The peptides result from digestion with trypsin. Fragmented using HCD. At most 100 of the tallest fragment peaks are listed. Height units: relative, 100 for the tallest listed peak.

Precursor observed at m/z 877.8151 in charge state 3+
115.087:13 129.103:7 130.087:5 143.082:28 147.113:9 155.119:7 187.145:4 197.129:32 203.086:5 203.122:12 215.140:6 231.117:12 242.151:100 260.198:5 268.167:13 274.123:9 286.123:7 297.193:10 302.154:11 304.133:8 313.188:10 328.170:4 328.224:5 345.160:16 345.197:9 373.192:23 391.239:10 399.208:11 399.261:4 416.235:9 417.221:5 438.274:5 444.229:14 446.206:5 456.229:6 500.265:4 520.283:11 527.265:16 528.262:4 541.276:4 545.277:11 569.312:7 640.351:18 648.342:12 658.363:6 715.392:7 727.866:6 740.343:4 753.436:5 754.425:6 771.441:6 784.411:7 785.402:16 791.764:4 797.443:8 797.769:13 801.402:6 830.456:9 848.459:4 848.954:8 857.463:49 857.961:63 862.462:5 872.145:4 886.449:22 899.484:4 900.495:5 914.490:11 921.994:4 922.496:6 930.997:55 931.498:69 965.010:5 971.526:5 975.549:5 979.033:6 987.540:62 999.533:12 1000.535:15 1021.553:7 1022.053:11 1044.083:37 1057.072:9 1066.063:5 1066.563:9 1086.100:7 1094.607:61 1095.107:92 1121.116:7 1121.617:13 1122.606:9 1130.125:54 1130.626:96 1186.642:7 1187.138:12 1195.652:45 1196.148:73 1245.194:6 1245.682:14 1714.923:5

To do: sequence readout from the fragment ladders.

Converting the precursor at m/z 877.8151 (3+) to neutral mass gives 2630.423 Da.

y ladder as read from the C-terminus, with water plus a proton (19.018) as the base:
y1 147.113: +128.095 = K
y2 260.198: +113.085 = L/I
y3 391.239: +131.041 = M
y4 520.283: +129.044 = E
y5 648.342: +128.059 = Q
y6 785.402: +137.060 = H
y7 886.449: +101.047 = T
y8 999.533: +113.084 = L/I
What is left from the last y ion to MH+: 1631.90 = an unread stretch

b ions: N-terminus first, starting mass one proton (1.007):
b2 143.082: +142.075 = a gap consistent with A + A
b3 242.151: +99.069 = V
b4 373.192: +131.041 = M
b5 444.229: +71.037 = A
b6 545.277: +101.048 = T
b7 658.363: +113.086 = L/I
b8 771.441: +113.078 = L/I

The complement of y 999.533 lies 861.46 from b 771.441: an unread stretch

These singly charged ions give only part of the sequence: <142.075>VMATLL<861.46>LTHQEMLK. Read L as L or I.

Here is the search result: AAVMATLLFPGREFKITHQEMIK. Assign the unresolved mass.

142.075 Da is AA, whose residues add up to 142.074.
861.46 Da is FPGREFK, whose residues add up to 861.450.
Calculated mass 2630.408 Da; observed 2630.423 Da.

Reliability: confident, 99%
What each peak is:
242.15 b3
1130.63 y19(2+) M+1
1095.11 y18(2+) M+1
1196.15 y20(2+) M+1
931.50 y15(2+) M+1
857.96 y14(2+) M+1
987.54 y16(2+)
1094.61 y18(2+)
931.00 y15(2+)
1130.13 y19(2+)
857.46 y14(2+)
1195.65 y20(2+)
1044.08 y17(2+)
197.13 internal TL-H2O
143.08 b2
373.19 b4
886.45 y7
640.35 b7-H2O
527.27 b6-H2O
785.40 y6
1000.54 y8 M+1
444.23 b5
1121.62 y19-NH3(2+)
115.09 a2
1187.14 y20-NH3(2+)
999.53 y8
648.34 y5
203.12 internal VM-CO
231.12 internal VM
520.28 y4
302.15 internal AVM
545.28 b6
391.24 y3
830.46 y21(3+)
416.24 a5
147.11 y1
345.20 a4
848.95 y14-NH3(2+)
304.13 internal MAT
1186.64 y20-H2O(2+)
286.12 internal MAT-H2O
1086.10 y18-NH3(2+)
715.39 internal PGREFK
129.10 y1-H2O
658.36 b7
922.50 y15-H2O(2+) M+1
979.03 y16-NH3(2+)
215.14 internal TL
771.44 b8
203.09 internal MA
260.20 y2
753.44 b8-H2O
130.09 y1-NH3
417.22 internal MATL
328.22 internal TLL
848.46 y14-H2O(2+)
872.15 precursor-NH3(3+)
921.99 y15-H2O(2+)
399.26 internal ATLL
187.15 internal TL-CO